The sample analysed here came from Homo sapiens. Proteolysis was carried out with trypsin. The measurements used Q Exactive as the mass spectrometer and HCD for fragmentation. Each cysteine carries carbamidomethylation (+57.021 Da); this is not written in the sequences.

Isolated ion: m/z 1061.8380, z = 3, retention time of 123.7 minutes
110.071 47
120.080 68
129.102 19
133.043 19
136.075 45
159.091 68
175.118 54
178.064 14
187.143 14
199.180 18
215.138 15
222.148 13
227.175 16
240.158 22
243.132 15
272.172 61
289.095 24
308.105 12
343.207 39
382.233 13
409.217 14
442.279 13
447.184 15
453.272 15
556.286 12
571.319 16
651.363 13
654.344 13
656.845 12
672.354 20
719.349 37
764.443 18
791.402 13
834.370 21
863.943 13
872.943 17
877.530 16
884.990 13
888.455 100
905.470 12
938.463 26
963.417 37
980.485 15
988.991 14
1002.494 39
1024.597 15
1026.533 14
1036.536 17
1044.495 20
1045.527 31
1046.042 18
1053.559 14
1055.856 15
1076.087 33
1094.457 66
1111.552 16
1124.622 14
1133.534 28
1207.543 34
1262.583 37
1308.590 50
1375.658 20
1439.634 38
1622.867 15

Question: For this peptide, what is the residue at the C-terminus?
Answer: Arginine [R].

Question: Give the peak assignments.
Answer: 175.118 = y1 +R, 409.217 = y3 +AY, 556.286 = y4 +F, 719.349 = y5 +Y, 834.370 = y6 +D, 963.417 = y7 +E, 1094.457 = y8 +M, 1207.543 = y9 +I, 1308.590 = y10 +T, 1439.634 = y11 +M, 651.363 = b6, 764.443 = b7 +L, 877.530 = b8 +L, 1024.597 = b9 +F, 656.845 = b11++ +CQ, 872.943 = b15++, 938.463 = b16++ +M, 988.991 = b17++ +T, 1045.527 = b18++ +I, 863.943 = b15-H2O++, 980.485 = b17-NH3++, 1036.536 = b18-H2O++, 187.143 = internal TI-CO, 199.180 = internal LL-CO, 215.138 = internal TI, 227.175 = internal LL, 289.095 = internal CQ, 308.105 = internal FC, 110.071 = imm H, 120.080 = imm F, 133.043 = imm C(cam), 136.075 = imm Y

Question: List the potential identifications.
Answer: ATNHKVLLFCQMTSLMTIMEDYFAYR
ID confidence: 0.99

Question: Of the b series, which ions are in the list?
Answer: b6, b7, b8, b9, b11, b15, b16, b17 and b18.

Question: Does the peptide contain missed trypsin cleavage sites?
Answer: Number missed: 1, directly after K5.